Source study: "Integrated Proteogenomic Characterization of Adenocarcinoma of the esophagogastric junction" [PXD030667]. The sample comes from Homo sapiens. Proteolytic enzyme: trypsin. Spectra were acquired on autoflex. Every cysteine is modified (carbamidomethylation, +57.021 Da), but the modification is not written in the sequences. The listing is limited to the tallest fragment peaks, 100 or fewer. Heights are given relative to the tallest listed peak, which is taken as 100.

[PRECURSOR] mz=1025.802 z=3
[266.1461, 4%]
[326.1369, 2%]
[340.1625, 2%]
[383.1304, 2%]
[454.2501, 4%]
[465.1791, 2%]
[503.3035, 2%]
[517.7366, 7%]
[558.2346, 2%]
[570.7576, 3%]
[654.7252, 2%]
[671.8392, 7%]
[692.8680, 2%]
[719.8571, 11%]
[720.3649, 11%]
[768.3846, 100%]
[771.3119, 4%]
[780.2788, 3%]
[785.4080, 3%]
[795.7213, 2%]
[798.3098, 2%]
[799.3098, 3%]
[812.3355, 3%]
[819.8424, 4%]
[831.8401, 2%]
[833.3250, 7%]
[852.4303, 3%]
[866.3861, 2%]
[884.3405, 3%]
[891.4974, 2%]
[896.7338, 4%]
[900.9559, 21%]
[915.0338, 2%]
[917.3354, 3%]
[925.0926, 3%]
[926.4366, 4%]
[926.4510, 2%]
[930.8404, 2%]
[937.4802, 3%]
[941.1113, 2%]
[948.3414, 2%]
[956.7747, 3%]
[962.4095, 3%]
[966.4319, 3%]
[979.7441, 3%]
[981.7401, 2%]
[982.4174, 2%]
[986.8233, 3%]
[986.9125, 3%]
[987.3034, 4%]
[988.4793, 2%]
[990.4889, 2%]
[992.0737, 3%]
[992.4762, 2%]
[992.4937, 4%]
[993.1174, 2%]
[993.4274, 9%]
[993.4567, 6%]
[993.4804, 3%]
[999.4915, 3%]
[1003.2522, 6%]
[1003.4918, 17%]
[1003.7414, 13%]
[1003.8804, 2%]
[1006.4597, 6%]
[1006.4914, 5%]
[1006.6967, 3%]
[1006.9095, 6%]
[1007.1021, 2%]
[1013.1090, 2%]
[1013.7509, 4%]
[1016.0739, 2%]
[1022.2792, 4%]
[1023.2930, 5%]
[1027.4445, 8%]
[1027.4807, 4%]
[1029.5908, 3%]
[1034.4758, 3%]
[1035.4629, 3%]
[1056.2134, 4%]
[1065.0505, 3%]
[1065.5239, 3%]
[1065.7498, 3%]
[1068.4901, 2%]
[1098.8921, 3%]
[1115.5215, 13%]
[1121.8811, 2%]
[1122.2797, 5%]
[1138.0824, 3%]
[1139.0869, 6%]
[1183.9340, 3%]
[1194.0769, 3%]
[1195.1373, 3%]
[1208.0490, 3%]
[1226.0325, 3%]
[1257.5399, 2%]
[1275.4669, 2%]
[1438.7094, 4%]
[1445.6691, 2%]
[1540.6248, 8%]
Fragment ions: y9 = 1034.4758, y9 2+ = 517.7366, y13 = 1438.7094, y13 2+ = 719.8571, y14 2+ +P = 768.3846, y16 2+ +PA = 852.4303, y17 2+ +P = 900.9559, b15 = 1540.6248, y13 2+ iso1 = 720.3649
Putative peptide: AEPAS[Phospho]PAQDAQEPPAPPPPLPPYASCSPR
P(correct): 0.60
Measured neutral mass: 3074.384 Da